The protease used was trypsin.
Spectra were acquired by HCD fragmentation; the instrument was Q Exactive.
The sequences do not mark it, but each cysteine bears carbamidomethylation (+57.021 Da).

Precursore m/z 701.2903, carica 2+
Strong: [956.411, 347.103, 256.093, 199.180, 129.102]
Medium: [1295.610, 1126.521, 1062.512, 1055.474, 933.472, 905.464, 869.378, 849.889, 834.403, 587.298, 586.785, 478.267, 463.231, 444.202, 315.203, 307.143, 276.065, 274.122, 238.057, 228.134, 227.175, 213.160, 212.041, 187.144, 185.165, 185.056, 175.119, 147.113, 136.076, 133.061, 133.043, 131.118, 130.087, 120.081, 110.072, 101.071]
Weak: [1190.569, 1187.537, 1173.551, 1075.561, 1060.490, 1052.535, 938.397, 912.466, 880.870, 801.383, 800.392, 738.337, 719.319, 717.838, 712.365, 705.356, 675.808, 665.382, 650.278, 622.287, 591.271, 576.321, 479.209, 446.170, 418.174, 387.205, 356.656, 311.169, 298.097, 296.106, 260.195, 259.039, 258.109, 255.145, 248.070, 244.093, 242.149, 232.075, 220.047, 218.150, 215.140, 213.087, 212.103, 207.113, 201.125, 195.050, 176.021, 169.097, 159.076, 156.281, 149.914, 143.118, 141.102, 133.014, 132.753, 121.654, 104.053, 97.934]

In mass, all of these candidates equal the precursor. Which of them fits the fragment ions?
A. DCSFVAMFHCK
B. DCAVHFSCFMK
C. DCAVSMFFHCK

Option: C; peptide: DCAVSMFFHCK.

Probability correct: 99%
Matched peaks: 347.103 -> b3; 956.411 -> y7; 129.102 -> y1-H2O; 276.065 -> b2; 147.113 -> y1; 444.202 -> y3; 120.081 -> immonium F; 1055.474 -> y8; 110.072 -> immonium H; 307.143 -> y2; 1126.521 -> y9; 130.087 -> y1-NH3; 869.378 -> y6; 133.043 -> immonium C(cam); 591.271 -> y4; 738.337 -> y5; 248.070 -> a2; 104.053 -> immonium M; 938.397 -> y7-H2O; 418.174 -> a4; 446.170 -> b4